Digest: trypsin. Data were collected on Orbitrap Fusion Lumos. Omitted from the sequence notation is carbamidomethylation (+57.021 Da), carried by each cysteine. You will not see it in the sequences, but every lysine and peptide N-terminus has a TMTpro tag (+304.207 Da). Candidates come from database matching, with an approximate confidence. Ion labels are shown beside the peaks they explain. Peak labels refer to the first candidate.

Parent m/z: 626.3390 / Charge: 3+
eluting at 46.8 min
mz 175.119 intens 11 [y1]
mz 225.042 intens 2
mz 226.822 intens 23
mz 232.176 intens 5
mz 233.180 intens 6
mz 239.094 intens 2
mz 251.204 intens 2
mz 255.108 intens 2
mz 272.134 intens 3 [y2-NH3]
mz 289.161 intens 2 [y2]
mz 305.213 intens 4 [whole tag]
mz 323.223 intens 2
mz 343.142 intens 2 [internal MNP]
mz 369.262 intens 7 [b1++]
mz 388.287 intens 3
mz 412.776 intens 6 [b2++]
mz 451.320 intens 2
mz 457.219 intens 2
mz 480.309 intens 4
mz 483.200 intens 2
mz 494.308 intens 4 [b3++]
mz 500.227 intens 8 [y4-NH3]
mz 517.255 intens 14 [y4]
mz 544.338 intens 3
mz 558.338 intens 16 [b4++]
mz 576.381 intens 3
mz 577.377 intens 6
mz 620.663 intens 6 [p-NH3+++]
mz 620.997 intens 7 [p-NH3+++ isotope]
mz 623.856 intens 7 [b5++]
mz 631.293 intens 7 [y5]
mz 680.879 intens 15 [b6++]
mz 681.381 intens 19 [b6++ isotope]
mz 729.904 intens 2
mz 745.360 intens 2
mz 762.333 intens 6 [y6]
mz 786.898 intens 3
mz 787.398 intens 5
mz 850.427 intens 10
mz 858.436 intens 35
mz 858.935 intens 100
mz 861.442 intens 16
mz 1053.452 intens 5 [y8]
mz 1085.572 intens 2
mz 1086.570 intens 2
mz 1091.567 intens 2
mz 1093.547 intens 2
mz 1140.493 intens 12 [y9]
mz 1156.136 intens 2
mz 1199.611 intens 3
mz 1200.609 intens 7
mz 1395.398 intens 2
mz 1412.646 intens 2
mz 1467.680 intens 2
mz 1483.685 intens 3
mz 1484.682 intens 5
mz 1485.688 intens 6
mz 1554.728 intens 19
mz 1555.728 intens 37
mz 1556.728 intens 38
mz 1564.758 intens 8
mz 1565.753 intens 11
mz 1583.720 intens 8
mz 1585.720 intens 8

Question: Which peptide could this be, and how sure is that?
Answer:
  KSYQMNPMNR (confidence 99%)

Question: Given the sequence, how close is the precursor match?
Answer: Error +0.4 ppm vs. calculated m/z 626.3388.

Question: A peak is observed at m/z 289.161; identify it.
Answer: The ion at m/z 289.161 is y2, corresponding to the last 2 residues (NR), charge 1+.

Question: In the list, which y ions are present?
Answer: y1, y2, y4, y5, y6, y8 and y9.

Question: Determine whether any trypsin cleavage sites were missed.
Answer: After K1; 1 in total.